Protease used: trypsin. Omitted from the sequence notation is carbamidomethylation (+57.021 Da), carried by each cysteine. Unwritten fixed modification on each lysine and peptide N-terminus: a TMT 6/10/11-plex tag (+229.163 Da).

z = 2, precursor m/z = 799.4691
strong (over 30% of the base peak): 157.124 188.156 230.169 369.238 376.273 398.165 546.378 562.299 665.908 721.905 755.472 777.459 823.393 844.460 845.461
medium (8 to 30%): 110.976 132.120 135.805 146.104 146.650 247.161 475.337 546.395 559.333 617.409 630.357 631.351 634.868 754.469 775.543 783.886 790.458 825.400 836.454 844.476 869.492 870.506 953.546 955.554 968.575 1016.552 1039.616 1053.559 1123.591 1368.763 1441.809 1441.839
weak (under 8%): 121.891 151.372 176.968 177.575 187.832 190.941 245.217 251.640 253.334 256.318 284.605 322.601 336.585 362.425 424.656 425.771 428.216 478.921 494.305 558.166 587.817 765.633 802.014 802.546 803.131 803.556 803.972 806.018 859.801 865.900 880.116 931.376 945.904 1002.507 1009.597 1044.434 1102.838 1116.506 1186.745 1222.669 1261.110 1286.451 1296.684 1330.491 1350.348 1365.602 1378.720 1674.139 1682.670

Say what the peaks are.
mz,ion
376.273,y1
475.337,y2
546.378,y3
617.409,y4
754.469,y5
869.492,y6
968.575,y7
1039.616,y8
559.333,b3
630.357,b4
844.460,b6
1123.591,b9
562.299,b9++
1222.669,b10
790.458,prec-H2O++
230.169,intact tag

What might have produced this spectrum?
TVEAVDHAAVK - 99%